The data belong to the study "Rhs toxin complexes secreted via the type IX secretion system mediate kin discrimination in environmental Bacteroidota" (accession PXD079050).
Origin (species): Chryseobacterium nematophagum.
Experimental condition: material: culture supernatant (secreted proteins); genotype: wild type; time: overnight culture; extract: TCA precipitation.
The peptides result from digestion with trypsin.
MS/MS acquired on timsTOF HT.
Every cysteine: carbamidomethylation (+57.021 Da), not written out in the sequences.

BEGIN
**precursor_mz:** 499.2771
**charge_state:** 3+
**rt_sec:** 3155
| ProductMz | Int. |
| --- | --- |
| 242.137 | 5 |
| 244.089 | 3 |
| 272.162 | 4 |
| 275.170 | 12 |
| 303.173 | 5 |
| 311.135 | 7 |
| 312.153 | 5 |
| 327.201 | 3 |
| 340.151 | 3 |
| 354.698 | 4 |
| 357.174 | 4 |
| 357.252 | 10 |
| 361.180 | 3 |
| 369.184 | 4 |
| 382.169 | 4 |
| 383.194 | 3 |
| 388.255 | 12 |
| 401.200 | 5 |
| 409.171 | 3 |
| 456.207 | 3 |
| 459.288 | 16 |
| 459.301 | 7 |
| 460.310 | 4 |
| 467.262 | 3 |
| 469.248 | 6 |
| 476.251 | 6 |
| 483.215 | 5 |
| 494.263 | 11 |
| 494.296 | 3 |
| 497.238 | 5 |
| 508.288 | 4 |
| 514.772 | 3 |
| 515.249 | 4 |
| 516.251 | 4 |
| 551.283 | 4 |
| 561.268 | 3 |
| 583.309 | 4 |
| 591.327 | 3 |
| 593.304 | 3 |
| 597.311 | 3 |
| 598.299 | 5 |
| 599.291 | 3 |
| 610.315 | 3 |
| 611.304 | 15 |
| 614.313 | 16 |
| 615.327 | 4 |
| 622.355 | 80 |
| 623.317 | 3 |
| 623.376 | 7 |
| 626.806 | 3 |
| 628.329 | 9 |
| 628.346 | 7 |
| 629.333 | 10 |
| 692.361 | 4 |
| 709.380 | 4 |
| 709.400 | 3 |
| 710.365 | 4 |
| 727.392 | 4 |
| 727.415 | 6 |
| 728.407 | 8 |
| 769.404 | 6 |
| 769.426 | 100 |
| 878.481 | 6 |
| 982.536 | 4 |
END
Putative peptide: ISAIENVFYAIQK (near certain)
Modifications: none
Molecular formula: C70H110N16O20
Precursor mass error: +0.8 ppm
Intensity explained: 55%
Ion assignments: y6 at 769.426, y5 at 622.355, y4 at 459.288, b6-NH3 at 611.304, y2 at 275.170, y3 at 388.255, b6 at 628.329, internal YAIQ at 476.251, internal SAIE at 401.200, y5-NH3²⁺ at 303.173, b7-H2O at 709.380, b7-NH3 at 710.365, internal IEN at 357.174, b3 at 272.162, b7 at 727.392, y8 at 982.536, b6-H2O at 610.315